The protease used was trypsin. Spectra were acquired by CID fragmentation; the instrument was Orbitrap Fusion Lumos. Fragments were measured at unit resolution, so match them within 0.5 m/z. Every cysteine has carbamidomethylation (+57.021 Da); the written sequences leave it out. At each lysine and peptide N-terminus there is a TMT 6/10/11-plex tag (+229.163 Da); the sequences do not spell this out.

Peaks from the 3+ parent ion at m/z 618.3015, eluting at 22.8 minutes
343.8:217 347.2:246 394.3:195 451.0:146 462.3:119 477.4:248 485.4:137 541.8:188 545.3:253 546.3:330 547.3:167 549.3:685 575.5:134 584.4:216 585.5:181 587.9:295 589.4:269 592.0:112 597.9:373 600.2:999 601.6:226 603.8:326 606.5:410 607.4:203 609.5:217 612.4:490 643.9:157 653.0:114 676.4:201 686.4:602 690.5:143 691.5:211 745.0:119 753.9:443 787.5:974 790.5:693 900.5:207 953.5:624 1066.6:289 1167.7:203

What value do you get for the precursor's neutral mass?
The neutral mass is 1851.883 Da, from (m/z − 1.00728) × 3.

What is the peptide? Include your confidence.
TSEENYLTHSDTAR [secure, 99%]

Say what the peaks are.
y7 = 787.5; b5 = 790.5; y5 = 549.3; b6 = 953.5; y6 = 686.4; prec-H2O 3+ = 612.4; b11 2+ = 753.9; b7 = 1066.6; y10 2+ = 589.4; b6 2+ = 477.4; y3 = 347.2; y6 2+ = 343.8; b8 2+ = 584.4; y8 = 900.5; b8 = 1167.7; b4 = 676.4; y7 2+ = 394.3; b9-H2O 2+ = 643.9; y8 2+ = 451.0; b8-H2O 2+ = 575.5; b11-H2O 2+ = 745.0; y4 = 462.3; b9 2+ = 653.0

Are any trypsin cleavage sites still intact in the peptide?
No site was missed.

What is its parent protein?
tRNA (adenine(37)-N6)-methyltransferase (TRMO, Q9BU70), residues 226 to 239.